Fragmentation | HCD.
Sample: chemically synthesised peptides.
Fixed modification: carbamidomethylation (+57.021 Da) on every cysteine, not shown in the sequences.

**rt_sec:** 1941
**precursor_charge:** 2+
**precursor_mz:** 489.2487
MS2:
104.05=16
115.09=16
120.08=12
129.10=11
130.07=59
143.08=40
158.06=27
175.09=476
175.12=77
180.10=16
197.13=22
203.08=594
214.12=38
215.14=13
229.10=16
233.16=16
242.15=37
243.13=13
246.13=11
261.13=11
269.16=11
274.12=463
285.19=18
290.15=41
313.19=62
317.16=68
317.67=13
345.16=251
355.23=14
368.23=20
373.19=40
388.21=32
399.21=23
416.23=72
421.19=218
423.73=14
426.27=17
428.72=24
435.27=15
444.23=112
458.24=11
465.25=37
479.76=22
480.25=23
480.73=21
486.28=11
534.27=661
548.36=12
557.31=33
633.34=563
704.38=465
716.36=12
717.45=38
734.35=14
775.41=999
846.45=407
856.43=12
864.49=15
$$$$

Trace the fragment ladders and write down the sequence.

The precursor ion at m/z 489.2487 carries charge 2+, so its neutral mass is 976.483 Da.

y ions, from the C-terminus, starting at water plus a proton (19.018):
y1 175.12: +156.10 = R
y2 290.15: +115.03 = D
y3 421.19: +131.04 = M
y4 534.27: +113.08 = L/I
y5 633.34: +99.07 = V
y6 704.38: +71.04 = A
y7 775.41: +71.03 = A
y8 846.45: +71.04 = A
MH+ - last y ion: 131.04 = M

b ions in order from the N-terminus, measured from a proton (1.007):
b2 203.08: +202.07 = tentatively A + M, or D + S, order unknown
b3 274.12: +71.04 = A
b4 345.16: +71.04 = A
b5 444.23: +99.07 = V
b6 557.31: +113.08 = L/I
From the last b ion to the whole peptide (MH+ - H2O): 402.17 = an unresolved gap

The peptide matched here is MAAAVLMDR; its mass is calculated as 976.483 Da. Note that the steps do not separate L from I.

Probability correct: 99%
Fragment matches:
ion	m/z
Imm-M	104.05
internal-AA-CO	115.09
internal-AA	143.08
a2+	175.09
y1+	175.12
b2+	203.08
internal-AAA	214.12
internal-AAV	242.15
a3+	246.13
b3+	274.12
y2+	290.15
internal-AAAV	313.19
a4+	317.16
b4+	345.16
internal-AAVL	355.23
y7++	388.21
a5+	416.23
y3+	421.19
y8++	423.73
b5+	444.23
precursor-NH3++	480.73
y4+	534.27
b6+	557.31
y5+	633.34
y6+	704.38
y7+	775.41
y8+	846.45